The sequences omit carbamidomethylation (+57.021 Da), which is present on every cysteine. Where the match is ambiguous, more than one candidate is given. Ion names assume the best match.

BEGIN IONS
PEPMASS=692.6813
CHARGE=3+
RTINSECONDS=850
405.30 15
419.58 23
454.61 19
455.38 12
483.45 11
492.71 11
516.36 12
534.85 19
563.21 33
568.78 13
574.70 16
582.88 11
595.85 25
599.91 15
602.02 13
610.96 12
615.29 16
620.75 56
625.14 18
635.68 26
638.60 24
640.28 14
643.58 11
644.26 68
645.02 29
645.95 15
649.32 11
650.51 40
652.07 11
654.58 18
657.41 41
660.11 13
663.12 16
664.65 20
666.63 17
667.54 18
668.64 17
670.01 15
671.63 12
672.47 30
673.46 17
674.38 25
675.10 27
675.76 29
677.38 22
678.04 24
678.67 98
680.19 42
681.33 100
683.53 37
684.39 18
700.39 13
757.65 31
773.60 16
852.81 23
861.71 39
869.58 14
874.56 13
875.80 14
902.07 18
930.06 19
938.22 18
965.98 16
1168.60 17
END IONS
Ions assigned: 667.54 [y6] | 869.58 [y8 +TT] | 1168.60 [y11 +GNQ] | 620.75 [y12^2 +A] | 757.65 [y14^2 +HH] | 874.56 [y16^2 +PH] | 563.21 [b4] | 700.39 [b5 +H] | 861.71 [b15^2] | 930.06 [b16^2 +H] | 644.26 [b17^3 +A] | 483.45 [y4 or b8^2]
Top candidate: [Carbamyl]-ERPHHHAGNQTTALQHAK
Probability correct: 75%
Other candidates: nothing close

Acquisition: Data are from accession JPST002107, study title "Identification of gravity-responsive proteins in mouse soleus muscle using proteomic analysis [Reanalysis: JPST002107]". The sample material stems from Mus musculus. Digested with trypsin. Mass spectrometer LTQ Orbitrap Elite, fragmentation CID. MS2 resolution: low (0.5 m/z tolerance).